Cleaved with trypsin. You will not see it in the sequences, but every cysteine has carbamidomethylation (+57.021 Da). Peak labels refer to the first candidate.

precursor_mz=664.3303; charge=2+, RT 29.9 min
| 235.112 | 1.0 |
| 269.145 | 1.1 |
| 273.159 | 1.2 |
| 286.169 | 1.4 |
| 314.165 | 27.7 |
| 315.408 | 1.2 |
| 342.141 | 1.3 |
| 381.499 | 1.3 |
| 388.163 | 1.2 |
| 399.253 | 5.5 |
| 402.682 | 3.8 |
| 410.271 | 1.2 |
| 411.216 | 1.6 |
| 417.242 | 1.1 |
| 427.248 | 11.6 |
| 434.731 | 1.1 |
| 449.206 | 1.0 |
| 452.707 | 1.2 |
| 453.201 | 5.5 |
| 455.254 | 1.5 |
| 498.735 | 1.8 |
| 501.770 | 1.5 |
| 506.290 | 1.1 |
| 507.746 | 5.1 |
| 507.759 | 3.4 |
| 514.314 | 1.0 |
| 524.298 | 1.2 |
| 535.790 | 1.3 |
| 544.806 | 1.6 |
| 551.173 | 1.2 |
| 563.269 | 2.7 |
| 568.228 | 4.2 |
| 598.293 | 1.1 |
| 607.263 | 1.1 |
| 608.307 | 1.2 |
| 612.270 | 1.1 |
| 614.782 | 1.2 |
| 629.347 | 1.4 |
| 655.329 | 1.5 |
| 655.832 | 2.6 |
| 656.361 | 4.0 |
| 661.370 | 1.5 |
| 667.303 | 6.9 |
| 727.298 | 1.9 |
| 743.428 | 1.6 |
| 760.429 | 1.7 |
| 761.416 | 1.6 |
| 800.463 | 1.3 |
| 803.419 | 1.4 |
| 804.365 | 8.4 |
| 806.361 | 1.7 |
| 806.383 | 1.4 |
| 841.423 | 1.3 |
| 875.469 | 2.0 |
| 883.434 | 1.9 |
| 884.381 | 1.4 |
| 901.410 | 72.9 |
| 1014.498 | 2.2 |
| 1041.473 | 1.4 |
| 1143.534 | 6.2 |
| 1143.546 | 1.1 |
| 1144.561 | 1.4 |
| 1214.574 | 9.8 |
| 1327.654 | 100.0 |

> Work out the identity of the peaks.
453.201 [y(3)]; 568.228 [y(4)]; 667.303 [y(5)]; 804.365 [y(6)]; 402.682 [y(6)++]; 901.410 [y(7)]; 1014.498 [y(8)]; 507.759 [y(8)++]; 1143.546 [y(9)]; 1214.574 [y(10)]; 314.165 [b(3)]; 427.248 [b(4)]; 524.298 [b(5)]; 661.370 [b(6)]; 760.429 [b(7)]; 875.469 [b(8)]; 884.381 [y(7)-NH3]; 563.269 [y(9)-H2O++]; 506.290 [b(5)-H2O]; 286.169 [a(3)]; 655.329 [parent-H2O++]; 655.832 [parent-NH3++]; 1327.654 [parent]; 612.270 [int. PHVDY]; 727.298 [int. PHVDYD]

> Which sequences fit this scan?
LAEIPHVDYDR (secure)

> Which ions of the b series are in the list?
b3, b4, b5, b6, b7 and b8.

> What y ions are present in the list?
y3, y4, y5, y6, y7, y8, y9 and y10.

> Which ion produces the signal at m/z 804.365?
m/z 804.365 = y(6); the last 6 residues (HVDYDR), charge 1+.